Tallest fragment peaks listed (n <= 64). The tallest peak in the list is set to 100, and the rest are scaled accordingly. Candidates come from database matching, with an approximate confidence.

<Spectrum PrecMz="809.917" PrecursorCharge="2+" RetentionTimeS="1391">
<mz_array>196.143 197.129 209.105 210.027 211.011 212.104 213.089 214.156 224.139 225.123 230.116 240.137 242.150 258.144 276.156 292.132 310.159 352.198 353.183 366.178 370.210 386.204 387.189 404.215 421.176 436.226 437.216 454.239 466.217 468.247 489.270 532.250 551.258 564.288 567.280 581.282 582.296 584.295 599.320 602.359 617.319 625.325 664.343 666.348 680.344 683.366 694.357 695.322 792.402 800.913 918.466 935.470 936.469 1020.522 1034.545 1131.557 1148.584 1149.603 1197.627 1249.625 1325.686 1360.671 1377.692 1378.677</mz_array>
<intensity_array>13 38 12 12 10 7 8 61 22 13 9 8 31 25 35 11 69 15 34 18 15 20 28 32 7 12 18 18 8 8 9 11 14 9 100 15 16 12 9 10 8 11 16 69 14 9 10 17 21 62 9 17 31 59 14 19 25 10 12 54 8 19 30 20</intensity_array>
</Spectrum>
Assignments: y2 = 276.156 | y3 = 404.215 | y4 = 567.280 | y5 = 666.348 | y6 = 1020.522 | y7 = 1148.584 | y8 = 1249.625 | y8²⁺ = 625.325 | y9 = 1377.692 | b2 = 242.150 | b3 = 370.210 | b5 = 599.320 | y2-H2O = 258.144 | y3-H2O = 386.204 | y3-NH3 = 387.189 | y7-NH3 = 1131.557 | y9-NH3 = 1360.671 | y9-H2O²⁺ = 680.344 | b2-H2O = 224.139 | b2-NH3 = 225.123 | b3-H2O = 352.198 | b3-NH3 = 353.183 | b5-NH3 = 582.296 | b6-H2O = 935.470 | b6-NH3 = 936.469 | b6-H2O²⁺ = 468.247 | b7-H2O = 1034.545 | b8-H2O = 1197.627 | b9-H2O = 1325.686 | a2 = 214.156 | p-H2O²⁺ = 800.913 | int QT-H2O = 212.104 | int QT = 230.116 | int YQ = 292.132 | int YQE = 421.176
Shortlist: {"QLQTQK(bio)VYQEK": "highly likely"}
Modifications: biotinylation on K6; Elemental formula: C71H115N19O22S; Monoisotopic mass: 1617.8185 Da; Explained intensity: 68%; Measured neutral mass: 1617.819 Da

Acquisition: Peptides were generated by digestion with trypsin. Frag. method: HCD.